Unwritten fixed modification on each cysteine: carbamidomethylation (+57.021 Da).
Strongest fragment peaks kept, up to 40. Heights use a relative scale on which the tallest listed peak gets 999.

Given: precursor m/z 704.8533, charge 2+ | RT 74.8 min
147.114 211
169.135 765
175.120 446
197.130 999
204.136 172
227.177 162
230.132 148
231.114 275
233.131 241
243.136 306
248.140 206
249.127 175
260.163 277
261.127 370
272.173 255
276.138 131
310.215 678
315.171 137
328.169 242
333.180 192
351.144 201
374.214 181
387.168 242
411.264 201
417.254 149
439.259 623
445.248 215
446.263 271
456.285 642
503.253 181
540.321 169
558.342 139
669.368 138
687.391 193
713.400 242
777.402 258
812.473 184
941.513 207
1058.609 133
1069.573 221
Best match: QFQEVENVIM(ox)R (confidence 90%)
Modified residues: oxidation on M10 | Theoretical neutral mass: 1407.6816 Da | Share of listed intensity explained: 13% | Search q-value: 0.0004 | Protein match: La protein homolog (A0A8R1WIK7) | Location: 149-159 | Observed mass: 1407.692 Da | Stretches of unproven order: Q1-F2, E4-V5, E6-M10
Assignments:
y(1): 175.120
y(6): 777.402
b(3)-NH3: 387.168
a(2): 248.140
y(8)++: 503.253
b(2): 276.138

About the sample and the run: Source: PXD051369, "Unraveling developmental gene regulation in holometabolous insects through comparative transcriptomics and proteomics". Organism(s): Bombyx mori. The sample: material: whole animal; time: egg, freshly laid (white); stage: egg. Cleaved with trypsin. Acquired on Orbitrap Exploris 480 with HCD.